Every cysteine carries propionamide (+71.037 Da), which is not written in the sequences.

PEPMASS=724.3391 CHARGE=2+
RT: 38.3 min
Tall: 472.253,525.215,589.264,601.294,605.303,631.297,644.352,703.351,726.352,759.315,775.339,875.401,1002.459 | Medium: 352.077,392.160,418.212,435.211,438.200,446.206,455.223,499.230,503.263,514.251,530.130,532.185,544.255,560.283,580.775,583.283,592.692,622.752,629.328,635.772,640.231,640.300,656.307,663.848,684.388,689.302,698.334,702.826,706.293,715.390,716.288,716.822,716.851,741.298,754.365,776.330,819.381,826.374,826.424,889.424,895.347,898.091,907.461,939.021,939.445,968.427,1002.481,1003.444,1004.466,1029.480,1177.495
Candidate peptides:
  MGSGLNLCEPNNK (probable)
Theoretical neutral mass: 1446.6595 Da
Error: +2.8 ppm
Explained intensity: 22%
Backbone bonds with an ion: 4 of 12
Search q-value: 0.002
Protein's organism: Homo sapiens
Precursor neutral mass: 1446.664 Da
Residues the ladder does not order: M1-L5, N6-L7, P10-K13
Labelled peaks: 418.212 a5, 446.206 b5, 455.223 y4-NH3, 472.253 y4, 583.283 y5-H2O, 601.294 y5, 656.307 b7-NH3, 775.339 y6, 1002.459 y8

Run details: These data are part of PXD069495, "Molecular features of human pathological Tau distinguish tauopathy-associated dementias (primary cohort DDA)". The material is from Homo sapiens. Experimental condition: material: cerebral cortex; clinical group: Alzheimer disease; extract: sarkosyl-insoluble fraction. Digest: trypsin. Acquisition was done on timsTOF Pro.